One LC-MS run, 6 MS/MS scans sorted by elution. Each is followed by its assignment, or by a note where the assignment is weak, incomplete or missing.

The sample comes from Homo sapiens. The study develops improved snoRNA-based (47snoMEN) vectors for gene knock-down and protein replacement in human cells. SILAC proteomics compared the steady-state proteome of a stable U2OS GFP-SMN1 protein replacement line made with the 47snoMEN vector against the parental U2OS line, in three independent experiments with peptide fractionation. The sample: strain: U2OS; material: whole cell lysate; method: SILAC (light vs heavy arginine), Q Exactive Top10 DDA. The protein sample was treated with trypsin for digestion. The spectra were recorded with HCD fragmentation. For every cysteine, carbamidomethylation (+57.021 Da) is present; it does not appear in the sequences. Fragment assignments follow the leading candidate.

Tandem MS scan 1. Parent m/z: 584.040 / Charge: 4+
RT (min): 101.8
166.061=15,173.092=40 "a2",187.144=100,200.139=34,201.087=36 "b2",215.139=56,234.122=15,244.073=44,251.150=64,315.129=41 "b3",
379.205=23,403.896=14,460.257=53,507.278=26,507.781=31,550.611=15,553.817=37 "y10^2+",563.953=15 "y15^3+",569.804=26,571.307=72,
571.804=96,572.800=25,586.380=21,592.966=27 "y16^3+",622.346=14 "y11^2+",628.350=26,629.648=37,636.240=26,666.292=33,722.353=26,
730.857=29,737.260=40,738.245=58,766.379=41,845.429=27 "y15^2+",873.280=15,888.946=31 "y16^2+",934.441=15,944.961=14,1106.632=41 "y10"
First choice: AENIQSGTCQHPTSHVSLLPR via the M+1 peak (leaning); or AENIQ[+0.9840]SGTCQHPTSHVSLLPR (doubtful)
Measured neutral mass: 2332.131 Da (M+1 peak)

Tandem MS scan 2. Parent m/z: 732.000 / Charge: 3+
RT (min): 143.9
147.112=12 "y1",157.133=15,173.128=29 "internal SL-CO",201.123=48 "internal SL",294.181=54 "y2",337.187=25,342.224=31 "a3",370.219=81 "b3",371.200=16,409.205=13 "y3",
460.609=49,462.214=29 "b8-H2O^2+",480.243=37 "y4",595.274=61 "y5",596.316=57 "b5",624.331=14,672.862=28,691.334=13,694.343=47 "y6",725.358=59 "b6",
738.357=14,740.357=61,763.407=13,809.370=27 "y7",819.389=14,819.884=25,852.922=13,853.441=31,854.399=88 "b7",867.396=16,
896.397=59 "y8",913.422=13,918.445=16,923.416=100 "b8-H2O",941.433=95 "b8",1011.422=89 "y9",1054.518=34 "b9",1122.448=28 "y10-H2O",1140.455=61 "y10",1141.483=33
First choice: RNVPQ[+0.9840]EESLEDSDVDADFK (leaning); or RN[+0.9840]VPQEESLEDSDVDADFK (doubtful)
Measured neutral mass: 2192.978 Da

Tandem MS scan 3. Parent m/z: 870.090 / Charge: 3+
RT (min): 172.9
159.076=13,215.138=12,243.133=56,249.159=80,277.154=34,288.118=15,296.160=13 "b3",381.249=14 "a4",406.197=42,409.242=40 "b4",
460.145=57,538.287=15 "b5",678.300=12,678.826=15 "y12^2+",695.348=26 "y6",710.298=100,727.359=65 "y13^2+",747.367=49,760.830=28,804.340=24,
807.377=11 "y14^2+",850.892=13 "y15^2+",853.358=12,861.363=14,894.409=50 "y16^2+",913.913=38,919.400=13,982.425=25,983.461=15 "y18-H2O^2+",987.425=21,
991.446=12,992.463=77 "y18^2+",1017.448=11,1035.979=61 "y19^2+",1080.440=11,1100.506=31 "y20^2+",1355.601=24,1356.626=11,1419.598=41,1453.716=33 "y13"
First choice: [-17.0265]-QAILESPVSSCPPELANHPDAQHK (fairly confident)
Intensity explained: 39%
Measured neutral mass: 2607.248 Da
Residues whose order the peaks leave open: Q1-I3, P7-V8, P13-H18, P19-K24

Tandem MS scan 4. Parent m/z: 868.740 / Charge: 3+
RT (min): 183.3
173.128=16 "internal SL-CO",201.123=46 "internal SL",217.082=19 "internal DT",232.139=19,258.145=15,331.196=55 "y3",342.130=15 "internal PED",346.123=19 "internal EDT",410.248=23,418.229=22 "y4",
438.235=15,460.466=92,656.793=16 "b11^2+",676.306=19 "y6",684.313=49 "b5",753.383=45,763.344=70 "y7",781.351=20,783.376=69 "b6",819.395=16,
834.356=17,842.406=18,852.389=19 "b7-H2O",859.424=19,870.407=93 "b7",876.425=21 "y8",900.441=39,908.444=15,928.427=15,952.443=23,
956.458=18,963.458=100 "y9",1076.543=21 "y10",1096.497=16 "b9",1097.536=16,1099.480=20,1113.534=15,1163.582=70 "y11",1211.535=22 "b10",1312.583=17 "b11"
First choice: DRWPEVSPEDTQSLSLSEESPSK via the M+1 peak (fairly confident)
Intensity explained: 63%
Measured neutral mass: 2603.198 Da (M+1 peak)
Residues whose order the peaks leave open: D1-E5, P8-E9, P21-K23

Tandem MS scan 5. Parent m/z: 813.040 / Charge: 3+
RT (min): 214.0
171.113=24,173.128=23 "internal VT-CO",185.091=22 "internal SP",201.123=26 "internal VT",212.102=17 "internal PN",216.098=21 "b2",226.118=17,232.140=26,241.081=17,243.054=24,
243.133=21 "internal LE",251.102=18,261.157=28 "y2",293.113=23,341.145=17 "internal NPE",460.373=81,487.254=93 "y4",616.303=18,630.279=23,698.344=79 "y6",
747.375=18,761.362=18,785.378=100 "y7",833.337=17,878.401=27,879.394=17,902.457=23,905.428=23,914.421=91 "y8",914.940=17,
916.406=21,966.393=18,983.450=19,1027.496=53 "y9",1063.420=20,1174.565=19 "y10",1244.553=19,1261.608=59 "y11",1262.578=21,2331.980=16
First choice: SQEGESVTEDISFLESPNPENK via the M+1 peak (fairly confident)
Intensity explained: 54%
Measured neutral mass: 2436.098 Da (M+1 peak)
Residues whose order the peaks leave open: S1-Q2, E3-I11, P17-N18, P19-E20, N21-K22

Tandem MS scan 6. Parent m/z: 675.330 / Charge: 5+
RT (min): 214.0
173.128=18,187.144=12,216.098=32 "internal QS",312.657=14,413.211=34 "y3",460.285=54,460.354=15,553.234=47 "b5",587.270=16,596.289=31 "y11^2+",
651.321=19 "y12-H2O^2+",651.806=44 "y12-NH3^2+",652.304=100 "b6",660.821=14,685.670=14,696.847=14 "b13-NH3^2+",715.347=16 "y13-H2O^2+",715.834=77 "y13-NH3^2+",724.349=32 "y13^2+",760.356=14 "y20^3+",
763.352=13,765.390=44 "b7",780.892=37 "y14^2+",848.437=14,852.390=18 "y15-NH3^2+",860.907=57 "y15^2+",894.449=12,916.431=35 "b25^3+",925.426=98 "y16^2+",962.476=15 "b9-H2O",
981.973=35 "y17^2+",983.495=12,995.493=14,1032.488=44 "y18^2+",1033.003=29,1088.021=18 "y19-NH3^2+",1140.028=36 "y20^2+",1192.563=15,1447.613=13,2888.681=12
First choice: SEHQAVLQSLSQTIECLQQGGHEEGLVHEK via the M+1 peak (fairly confident)
Intensity explained: 76%
Measured neutral mass: 3371.614 Da (M+1 peak)
Residues whose order the peaks leave open: S1-A5, Q8-L10, S11-Q12, G20-G25, L26-V27, H28-K30